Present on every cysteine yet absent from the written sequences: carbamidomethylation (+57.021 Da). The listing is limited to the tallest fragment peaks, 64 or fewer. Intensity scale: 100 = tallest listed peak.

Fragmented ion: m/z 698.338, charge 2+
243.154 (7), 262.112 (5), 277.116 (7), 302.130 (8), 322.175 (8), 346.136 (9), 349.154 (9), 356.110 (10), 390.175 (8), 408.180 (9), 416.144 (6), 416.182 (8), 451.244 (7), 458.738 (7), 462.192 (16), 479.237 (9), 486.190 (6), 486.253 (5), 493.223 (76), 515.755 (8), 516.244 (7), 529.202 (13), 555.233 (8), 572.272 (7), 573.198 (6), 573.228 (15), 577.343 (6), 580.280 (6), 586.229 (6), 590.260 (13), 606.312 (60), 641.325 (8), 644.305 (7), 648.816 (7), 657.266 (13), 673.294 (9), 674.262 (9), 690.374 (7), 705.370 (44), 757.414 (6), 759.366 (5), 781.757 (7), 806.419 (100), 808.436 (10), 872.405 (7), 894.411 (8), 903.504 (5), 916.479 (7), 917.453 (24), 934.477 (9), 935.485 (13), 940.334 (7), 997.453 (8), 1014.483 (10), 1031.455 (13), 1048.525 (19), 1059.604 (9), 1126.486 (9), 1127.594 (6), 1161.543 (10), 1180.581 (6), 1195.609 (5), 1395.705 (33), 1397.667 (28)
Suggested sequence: AEFNQTVLGDSSK, secure, 99%
Formula: C59H94N16O23; Theoretical neutral mass: 1394.6678 Da; Organism: Mus musculus; Neutral mass: 1394.661 Da
Labelled peaks: 277.116 EF internal, 390.175 FNQ internal, 458.738 y9-H2O(2+), 462.192 b4, 493.223 y5, 515.755 y10-H2O(2+), 516.244 y10-NH3(2+), 573.228 b5-NH3, 590.260 b5, 606.312 y6, 673.294 b6-H2O, 674.262 b6-NH3, 705.370 y7, 806.419 y8, 916.479 y9-H2O, 917.453 y9-NH3, 934.477 y9, 1048.525 y10, 1195.609 y11

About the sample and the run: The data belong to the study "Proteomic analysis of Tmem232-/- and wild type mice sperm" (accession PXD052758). The biological source of the sample is Mus musculus. The sample: material: sperm from caudal epididymis; time: 8 weeks old; multiplexed genotypes: Tmem232 knockout and wild type. Protein digestion was performed with trypsin. The spectra were recorded on timsTOF Pro. Note that fragments of known charge are reported as if singly charged.